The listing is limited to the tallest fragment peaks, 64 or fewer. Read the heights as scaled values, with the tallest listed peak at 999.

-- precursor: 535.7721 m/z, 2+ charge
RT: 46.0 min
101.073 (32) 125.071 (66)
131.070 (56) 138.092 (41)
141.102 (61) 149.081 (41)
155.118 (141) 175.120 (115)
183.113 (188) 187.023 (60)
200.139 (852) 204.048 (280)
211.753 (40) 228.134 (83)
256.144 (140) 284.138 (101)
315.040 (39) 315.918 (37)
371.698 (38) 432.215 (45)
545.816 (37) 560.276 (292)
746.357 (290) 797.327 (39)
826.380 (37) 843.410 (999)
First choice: NLPWQQER [99%]
Modifications: none; Calculated monoisotopic mass: 1069.5305 Da; Matched intensity: 71%; Bond coverage: 5 of 7; Species: Homo sapiens
Marked peaks:
175.12	y1+ +R
432.22	y3+ +QE
560.28	y4+ +Q
746.36	y5+ +W
843.41	y6+ +P
228.13	b2+ +NL
826.38	y6-NH3+
200.14	a2+
256.14	internal PW-CO
284.14	internal PW

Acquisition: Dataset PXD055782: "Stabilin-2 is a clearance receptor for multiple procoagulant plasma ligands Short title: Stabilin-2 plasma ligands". In terms of species, the sample is from Homo sapiens. Recorded for this sample: material: cultured cells incubated with human plasma; treatment: human plasma and biotin (TurboID proximity labeling); extract: streptavidin pull-down of biotinylated proteins. The sample was digested using trypsin. Spectra were acquired by HCD fragmentation; the instrument was Q Exactive.